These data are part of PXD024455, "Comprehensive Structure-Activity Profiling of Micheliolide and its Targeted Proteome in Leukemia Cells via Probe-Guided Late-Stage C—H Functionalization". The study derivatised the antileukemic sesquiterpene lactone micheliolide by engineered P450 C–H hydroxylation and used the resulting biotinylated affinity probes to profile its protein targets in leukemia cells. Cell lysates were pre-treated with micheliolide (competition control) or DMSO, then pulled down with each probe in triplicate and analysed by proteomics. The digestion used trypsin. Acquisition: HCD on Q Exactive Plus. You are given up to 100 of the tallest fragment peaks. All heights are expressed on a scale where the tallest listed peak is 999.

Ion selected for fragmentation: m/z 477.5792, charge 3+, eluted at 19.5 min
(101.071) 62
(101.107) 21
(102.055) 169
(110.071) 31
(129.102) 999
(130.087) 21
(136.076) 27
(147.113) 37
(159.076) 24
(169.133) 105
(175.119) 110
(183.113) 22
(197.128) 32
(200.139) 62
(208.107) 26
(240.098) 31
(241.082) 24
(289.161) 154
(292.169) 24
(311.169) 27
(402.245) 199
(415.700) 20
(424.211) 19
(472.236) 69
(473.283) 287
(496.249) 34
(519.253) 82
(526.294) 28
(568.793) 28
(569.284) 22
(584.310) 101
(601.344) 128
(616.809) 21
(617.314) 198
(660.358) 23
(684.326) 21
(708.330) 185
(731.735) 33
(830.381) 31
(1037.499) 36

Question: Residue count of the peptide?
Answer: Its length is 12 residues.

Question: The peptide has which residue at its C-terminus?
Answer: Arginine [R].

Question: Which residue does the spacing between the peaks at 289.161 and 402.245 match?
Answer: Observed 113.084, residue mass 113.084, matched to leucine or isoleucine (L/I).

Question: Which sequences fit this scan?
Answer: KKEGEEEQAINR, 0.99

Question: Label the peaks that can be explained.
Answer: 101.071: imm. Q | 101.107: a1 | 102.055: imm. E | 129.102: b2²⁺ | 175.119: y1 | 289.161: y2 | 402.245: y3 | 415.700: b7²⁺ | 473.283: y4 | 584.310: y5-NH3 | 601.344: y5 | 830.381: b7

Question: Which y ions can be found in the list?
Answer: y1, y2, y3, y4 and y5.

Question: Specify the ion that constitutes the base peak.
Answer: The signal at m/z 129.102 corresponds to b2²⁺, namely the first 2 residues (KK), charge 2+.

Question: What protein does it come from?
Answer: HEAT repeat-containing protein 1 (HEATR1, Q9H583), residues 1656 to 1667.

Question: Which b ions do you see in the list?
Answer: b2 and b7.